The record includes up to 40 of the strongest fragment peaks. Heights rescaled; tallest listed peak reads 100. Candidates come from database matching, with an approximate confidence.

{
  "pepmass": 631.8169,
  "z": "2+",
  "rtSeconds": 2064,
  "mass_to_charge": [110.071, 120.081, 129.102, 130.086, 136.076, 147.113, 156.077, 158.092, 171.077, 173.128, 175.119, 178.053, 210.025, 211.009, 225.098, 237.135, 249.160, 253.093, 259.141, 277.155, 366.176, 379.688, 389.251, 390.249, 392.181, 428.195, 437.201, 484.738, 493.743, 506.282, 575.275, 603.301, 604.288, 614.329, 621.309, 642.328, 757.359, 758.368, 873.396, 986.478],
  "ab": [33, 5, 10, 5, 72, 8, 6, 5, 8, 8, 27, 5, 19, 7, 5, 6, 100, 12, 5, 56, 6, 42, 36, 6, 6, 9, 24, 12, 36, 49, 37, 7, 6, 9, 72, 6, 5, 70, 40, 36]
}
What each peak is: y1 at 147.11, y5 at 621.31, y6 at 758.37, y6^2+ at 379.69, y8 at 986.48, y8^2+ at 493.74, b2 at 277.16, b3 at 392.18, b5 at 642.33, y1-18 at 129.10, y1-17 at 130.09, y5-18 at 603.30, y5-17 at 604.29, y8-18^2+ at 484.74, b2-18 at 259.14, a2 at 249.16, DIH internal at 366.18, H immonium at 110.07, Y immonium at 136.08
Candidates:
  YLDIHER[Deamidated]MGK (confidence 65%)

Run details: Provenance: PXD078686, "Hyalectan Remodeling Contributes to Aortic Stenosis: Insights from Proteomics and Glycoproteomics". Biological source: Homo sapiens. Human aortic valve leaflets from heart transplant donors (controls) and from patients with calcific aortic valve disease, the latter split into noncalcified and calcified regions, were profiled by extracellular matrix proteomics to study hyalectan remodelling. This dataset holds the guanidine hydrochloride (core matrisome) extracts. Conditions of this sample: material: aortic valve leaflet; extract: 4 M guanidine hydrochloride extract (core matrisome), deglycosylated. The digestion used trypsin. The fragmentation method was HCD, and the measurements were made on Q Exactive HF.